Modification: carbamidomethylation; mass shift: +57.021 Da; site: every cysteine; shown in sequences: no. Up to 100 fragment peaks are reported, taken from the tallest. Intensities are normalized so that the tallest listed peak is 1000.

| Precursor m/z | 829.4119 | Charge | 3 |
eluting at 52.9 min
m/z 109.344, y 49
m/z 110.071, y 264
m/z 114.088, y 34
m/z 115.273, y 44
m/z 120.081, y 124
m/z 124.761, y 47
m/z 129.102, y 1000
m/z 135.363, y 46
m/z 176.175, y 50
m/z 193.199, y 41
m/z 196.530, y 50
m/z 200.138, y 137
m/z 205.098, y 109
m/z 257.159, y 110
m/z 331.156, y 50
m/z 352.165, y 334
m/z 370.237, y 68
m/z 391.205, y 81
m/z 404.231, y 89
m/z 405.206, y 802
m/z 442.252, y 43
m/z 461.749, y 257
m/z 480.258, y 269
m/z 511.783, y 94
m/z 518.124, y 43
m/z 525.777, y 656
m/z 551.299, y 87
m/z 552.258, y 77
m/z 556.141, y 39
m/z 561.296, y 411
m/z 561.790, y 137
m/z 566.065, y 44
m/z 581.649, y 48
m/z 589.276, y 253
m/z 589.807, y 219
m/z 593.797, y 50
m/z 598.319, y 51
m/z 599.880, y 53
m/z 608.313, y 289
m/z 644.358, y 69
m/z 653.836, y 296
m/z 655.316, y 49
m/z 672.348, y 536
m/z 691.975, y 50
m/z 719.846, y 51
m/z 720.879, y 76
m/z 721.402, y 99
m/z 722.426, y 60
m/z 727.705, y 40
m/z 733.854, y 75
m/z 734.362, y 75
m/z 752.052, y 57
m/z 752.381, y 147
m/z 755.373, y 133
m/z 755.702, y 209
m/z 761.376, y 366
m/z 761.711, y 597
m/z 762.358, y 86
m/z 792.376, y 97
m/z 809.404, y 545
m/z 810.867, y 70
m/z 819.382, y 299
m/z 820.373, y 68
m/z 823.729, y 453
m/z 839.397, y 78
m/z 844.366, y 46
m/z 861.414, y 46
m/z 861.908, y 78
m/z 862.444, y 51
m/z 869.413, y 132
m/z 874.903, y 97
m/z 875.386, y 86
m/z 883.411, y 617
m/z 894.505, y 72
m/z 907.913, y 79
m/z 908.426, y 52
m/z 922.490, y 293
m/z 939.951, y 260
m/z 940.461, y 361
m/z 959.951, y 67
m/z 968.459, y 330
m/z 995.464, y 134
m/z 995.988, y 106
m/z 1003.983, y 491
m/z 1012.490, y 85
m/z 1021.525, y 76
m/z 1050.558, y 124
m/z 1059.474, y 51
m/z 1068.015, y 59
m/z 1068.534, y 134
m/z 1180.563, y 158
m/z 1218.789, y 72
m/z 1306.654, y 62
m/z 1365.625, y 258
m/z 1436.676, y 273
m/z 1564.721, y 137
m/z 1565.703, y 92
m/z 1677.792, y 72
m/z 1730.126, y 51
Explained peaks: immonium H at 110.07, immonium F at 120.08, AK internal at 200.14, y1+ at 205.10, GAK internal at 257.16, b2+ at 331.16, y2+ at 352.17, GAKF internal at 404.23, b6++ at 405.21, b7++ at 461.75, y3+ at 480.26, b8++ at 525.78, y4+ at 551.30, b9++ at 561.30, b10++ at 589.81, y5+ at 608.31, b11++ at 653.84, b5-NH3+ at 655.32, b5+ at 672.35, y6+ at 721.40, b12++ at 733.85, b12++ isotope at 734.36, b13++ at 762.36, b6-NH3+ at 792.38, b6+ at 809.40, b14-NH3++ at 810.87, b14++ at 819.38, p-NH3+++ at 823.73, y15++ at 839.40, b15-NH3++ at 874.90, b15++ at 883.41, b7+ at 922.49, b16++ at 939.95, b16++ isotope at 940.46, b17-NH3++ at 959.95, b17++ at 968.46, b18-NH3++ at 995.46, b18++ at 1003.98, b8+ at 1050.56, b19++ at 1068.02, y10+ at 1180.56, b11+ at 1306.65, y12+ at 1365.63, y13+ at 1436.68, y14+ at 1564.72, y15+ at 1677.79
Peptide call: [Carbamyl]-MREIVHIQAGQCGNQIGAKFW (confidence 50%) / [Carbamyl]-MREIVHLQAGQCGNQIGAKFW (confidence 50%)
Measured neutral mass: 2485.214 Da

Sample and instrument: organism=Homo sapiens. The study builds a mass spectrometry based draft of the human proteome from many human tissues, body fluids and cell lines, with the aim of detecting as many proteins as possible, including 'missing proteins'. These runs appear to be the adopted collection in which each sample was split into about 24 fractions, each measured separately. Peptides were fragmented with HCD.